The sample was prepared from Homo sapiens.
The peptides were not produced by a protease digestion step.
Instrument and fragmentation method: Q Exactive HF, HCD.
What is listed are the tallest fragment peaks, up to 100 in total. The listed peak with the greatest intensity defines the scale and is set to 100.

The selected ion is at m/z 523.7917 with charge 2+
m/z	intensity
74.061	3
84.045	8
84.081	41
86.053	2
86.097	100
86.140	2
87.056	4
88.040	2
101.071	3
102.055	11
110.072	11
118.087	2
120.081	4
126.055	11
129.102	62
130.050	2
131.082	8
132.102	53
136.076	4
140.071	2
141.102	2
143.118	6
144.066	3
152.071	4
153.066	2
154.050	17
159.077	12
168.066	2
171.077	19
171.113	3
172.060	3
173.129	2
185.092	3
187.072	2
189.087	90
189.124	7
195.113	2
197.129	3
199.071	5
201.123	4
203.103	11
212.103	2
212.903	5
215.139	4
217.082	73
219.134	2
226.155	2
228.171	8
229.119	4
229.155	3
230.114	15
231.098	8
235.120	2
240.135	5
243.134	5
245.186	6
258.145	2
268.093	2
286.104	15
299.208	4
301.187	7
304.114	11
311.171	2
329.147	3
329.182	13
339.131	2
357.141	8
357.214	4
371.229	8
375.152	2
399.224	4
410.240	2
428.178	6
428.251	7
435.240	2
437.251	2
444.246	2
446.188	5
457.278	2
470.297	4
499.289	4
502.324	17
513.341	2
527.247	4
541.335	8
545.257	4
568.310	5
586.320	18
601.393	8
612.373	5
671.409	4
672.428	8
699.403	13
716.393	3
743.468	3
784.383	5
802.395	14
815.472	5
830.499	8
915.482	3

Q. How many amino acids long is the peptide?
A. A total of 10 residues.

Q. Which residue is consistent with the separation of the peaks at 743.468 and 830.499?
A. Subtraction gives 87.031, which matches the residue mass of serine (S) (87.032).

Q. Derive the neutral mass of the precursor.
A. 1045.569 Da, obtained as 2 × (m/z − 1.00728).

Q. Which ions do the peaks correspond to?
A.
132.102  y1 +L
245.186  y2 +I
502.324  y4 +KE
601.393  y5 +V
672.428  y6 +A
743.468  y7 +A
830.499  y8 +S
217.082  b2 +SE
304.114  b3 +S
375.152  b4 +A
446.188  b5 +A
545.257  b6 +V
802.395  b8 +KE
915.482  b9 +I
199.071  b2-H2O
286.104  b3-H2O
357.141  b4-H2O
428.178  b5-H2O
527.247  b6-H2O
784.383  b8-H2O
189.087  a2
131.082  internal SA-CO
143.118  internal AV-CO
159.077  internal SA
171.113  internal AV
212.103  internal SAA-H2O
215.139  internal EI-CO
228.171  internal VK
230.114  internal SAA
240.135  internal KE-H2O
243.134  internal EI
258.145  internal KE
299.208  internal AVK
329.182  internal SAAV
357.214  internal VKE
371.229  internal KEI
428.251  internal AVKE
470.297  internal VKEI
84.045  imm E-H2O
84.081  imm K-NH3
86.097  imm L/I
102.055  imm E

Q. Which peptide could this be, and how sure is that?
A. SESAAVKEIL
Estimated probability: 99%

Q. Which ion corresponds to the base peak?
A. m/z 86.097 is labelled imm L/I, which refers to the immonium ion of leucine or isoleucine.

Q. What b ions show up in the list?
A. b2, b3, b4, b5, b6, b8 and b9.

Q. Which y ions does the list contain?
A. y1, y2, y4, y5, y6, y7 and y8.